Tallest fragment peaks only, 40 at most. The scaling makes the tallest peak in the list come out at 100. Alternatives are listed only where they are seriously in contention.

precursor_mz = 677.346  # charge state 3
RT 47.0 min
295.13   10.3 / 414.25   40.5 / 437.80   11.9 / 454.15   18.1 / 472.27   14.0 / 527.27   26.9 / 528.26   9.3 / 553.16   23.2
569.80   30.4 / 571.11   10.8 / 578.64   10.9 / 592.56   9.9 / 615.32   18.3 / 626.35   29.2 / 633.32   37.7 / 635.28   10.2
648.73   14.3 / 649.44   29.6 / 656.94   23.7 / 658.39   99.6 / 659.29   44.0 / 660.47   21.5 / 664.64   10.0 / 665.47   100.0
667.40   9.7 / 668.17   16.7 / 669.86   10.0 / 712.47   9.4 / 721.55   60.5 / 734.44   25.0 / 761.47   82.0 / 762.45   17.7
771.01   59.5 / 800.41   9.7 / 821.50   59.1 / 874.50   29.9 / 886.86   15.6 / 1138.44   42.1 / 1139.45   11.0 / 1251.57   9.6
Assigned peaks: y7 761.47, y13^2 721.55, y14^2 771.01, y15^2 821.50, b11-H2O 1138.44, y4 414.25, b11-H2O^2 569.80, y8 874.50, b12-H2O^2 626.35, y5 527.27, y12^2 656.94, y17^3 615.32, y7 iso1 762.45, y16^2 886.86, b5-H2O 472.27, y8^2 437.80, b11-H2O iso1 1139.45, b11^2 578.64, b6-H2O 571.11, b6^2 295.13, b12^2 635.28, b13-H2O^2 669.86, b12-H2O 1251.57, y13-H2O^2 712.47, y5 iso1 528.26
Proposed peptide: EGAMTVETHEALSFLPGLK - firm, 99%
Modifications: none
Molecular formula: C90H144N22O29S
Monoisotopic mass: 2029.0190 Da
Matched intensity: 58%
Bond coverage: 10 of 18
Stretches of unproven order: E1-G2, T8-A11, S13-F14, P16-K19

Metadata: Synthetic tryptic peptides representing human proteins were made in pools of about 1,000 peptides and measured by LC-MS/MS. Runs differ by peptide pool and by fragmentation method (HCD, CID, ETD, EThCD), to build a spectral library for deep-learning spectrum prediction. The sample: run type: standard; material: synthetic tryptic peptide pool. The mass spectrometer used was Orbitrap Fusion ETD, with CID as the fragmentation method. Fragment tolerance: 0.5 m/z. The peptides are synthetic standards.